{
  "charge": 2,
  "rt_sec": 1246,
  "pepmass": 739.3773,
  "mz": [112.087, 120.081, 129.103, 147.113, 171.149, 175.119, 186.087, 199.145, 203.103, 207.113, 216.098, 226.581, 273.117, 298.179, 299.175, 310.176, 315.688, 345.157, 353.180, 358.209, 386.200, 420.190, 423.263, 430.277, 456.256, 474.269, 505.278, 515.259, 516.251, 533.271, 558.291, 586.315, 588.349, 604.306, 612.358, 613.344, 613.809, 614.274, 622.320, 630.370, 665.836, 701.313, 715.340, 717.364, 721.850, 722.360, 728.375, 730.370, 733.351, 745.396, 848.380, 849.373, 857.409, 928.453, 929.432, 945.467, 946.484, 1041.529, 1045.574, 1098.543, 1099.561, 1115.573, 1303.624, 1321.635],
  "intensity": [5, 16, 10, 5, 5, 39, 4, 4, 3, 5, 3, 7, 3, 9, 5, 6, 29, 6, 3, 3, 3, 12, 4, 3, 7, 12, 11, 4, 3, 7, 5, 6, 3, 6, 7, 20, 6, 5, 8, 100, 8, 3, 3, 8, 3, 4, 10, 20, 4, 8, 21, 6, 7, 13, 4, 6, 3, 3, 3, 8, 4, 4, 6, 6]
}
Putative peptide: FSQGLAQ(deam)DPTTRR (prob. 99%)
Mods: deamidation on Q7; Chemical formula: C62H100N20O22; Error: +5.4 ppm; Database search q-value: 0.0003; Residues whose order the peaks leave open: P9-R12
Fragment assignments:
y5 630.37
y1 175.12
b8 848.38
y5-NH3 613.34
precursor-H2O(2+) 730.37
imm. F 120.08
y8-NH3 928.45
b4 420.19
a5 505.28
y6-NH3 728.38
y10-NH3 1098.54
y6 745.40
y11(2+) 622.32
y12(2+) 665.84
int PTTR 456.26
b5 533.27
y5-H2O 612.36
y7-NH3 857.41
y11-NH3(2+) 613.81
y8 945.47
b6 604.31
b12 1303.62
b3-H2O 345.16
y10(2+) 558.29
imm. R-NH3 112.09
a2 207.11
b7 733.35
int QG 186.09
b5-H2O 515.26
y10 1115.57
b7-H2O 715.34
y9-NH3 1041.53
b5-NH3 516.25
int SQG 273.12
int SQGL 386.20
int SQ 216.10
int TT 203.10

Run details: Organism: Arabidopsis thaliana. Proteolysis: trypsin. The fragmentation method was HCD, and the measurements were made on Orbitrap Exploris 240.